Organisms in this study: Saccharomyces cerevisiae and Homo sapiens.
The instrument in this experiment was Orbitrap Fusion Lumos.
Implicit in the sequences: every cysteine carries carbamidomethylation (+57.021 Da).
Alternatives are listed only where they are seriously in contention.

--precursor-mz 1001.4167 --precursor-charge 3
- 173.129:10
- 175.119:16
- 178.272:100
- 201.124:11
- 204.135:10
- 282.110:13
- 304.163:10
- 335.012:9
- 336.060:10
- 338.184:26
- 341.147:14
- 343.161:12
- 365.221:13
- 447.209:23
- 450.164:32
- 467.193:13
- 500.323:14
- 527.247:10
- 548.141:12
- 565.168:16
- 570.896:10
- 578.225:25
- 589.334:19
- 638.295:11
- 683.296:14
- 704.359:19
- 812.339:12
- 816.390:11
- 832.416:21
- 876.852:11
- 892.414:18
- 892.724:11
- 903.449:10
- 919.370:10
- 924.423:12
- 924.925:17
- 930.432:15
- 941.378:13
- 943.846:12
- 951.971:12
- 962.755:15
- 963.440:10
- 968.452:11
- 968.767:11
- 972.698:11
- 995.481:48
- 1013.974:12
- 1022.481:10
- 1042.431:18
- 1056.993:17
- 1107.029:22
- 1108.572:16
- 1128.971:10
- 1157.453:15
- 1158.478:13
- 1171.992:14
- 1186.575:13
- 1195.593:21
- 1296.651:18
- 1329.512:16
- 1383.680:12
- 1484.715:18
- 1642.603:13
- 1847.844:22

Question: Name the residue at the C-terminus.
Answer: Lysine (K).

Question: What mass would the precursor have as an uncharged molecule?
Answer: The calculation (m/z − 1.00728) × 3 returns 3001.228 Da.

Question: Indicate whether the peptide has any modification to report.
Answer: Yes, list phosphorylation on S3, phosphorylation on S8 and oxidation on M13.

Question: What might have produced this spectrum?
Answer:
1. QGS(ph)PDQVS(ph)PVSEM(ox)TSTSLYQDKQEGK - 0.99

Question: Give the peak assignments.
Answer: 204.135 y2, 336.060 b3-NH3, 341.147 internal PDQ, 343.161 internal DQV, 467.193 b5-H3PO4, 548.141 b5-NH3, 565.168 b5, 589.334 y5, 704.359 y6, 816.390 y14++, 832.416 y7, 892.414 y16-CH4SO++, 924.423 y16++, 924.925 y16++ iso1, 968.767 precursor-H3PO4+++, 995.481 y8, 1013.974 y18-NH3++, 1022.481 y18++, 1056.993 y19-H3PO4++, 1108.572 y9, 1195.593 y10, 1296.651 y11, 1383.680 y12, 1484.715 y13, 1642.603 b15-CH4SO, 1847.844 y16

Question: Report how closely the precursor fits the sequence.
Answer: Theory gives m/z 1001.4173; the error is then -0.6 ppm.

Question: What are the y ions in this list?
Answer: y2, y5, y6, y7, y8, y9, y10, y11, y12, y13, y14, y16 and y18.